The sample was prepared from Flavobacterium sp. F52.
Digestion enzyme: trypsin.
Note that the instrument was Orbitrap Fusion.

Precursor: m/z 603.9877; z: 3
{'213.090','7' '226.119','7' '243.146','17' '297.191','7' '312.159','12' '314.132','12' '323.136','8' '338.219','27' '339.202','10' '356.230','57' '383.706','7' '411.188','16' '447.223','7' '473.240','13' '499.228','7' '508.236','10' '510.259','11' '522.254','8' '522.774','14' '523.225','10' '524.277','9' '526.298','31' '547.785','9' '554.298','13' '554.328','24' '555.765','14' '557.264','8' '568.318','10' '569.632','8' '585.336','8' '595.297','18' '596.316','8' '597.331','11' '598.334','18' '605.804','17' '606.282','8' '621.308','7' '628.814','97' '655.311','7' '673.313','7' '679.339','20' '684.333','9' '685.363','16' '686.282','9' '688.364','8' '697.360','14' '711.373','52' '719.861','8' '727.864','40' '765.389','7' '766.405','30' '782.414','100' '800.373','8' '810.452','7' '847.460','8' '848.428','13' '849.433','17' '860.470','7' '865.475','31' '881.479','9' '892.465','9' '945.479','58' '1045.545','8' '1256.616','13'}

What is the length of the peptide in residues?
16 amino acid residues.

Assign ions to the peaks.
b2-NH3+	226.119
b2+	243.146
int TPD	314.132
b3-H2O+	338.219
b3-NH3+	339.202
b3+	356.230
b7++	383.706
int PTPD	411.188
y8++	473.240
y9++	522.774
y4+	526.298
b5+	554.328
y5+	597.331
y11++	628.814
int PTPDVY	673.313
y12++	679.339
y6+	711.373
y13++	727.864
y7-NH3+	765.389
b7+	766.405
y7+	782.414
b8-H2O+	847.460
b8+	865.475
y8+	945.479
y11+	1256.616

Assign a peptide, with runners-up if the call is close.
NKLPTPDVYANAHELK
Conf.: confident

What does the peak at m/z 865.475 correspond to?
m/z 865.475 represents b8+, namely the first 8 residues (NKLPTPDV), charge 1+.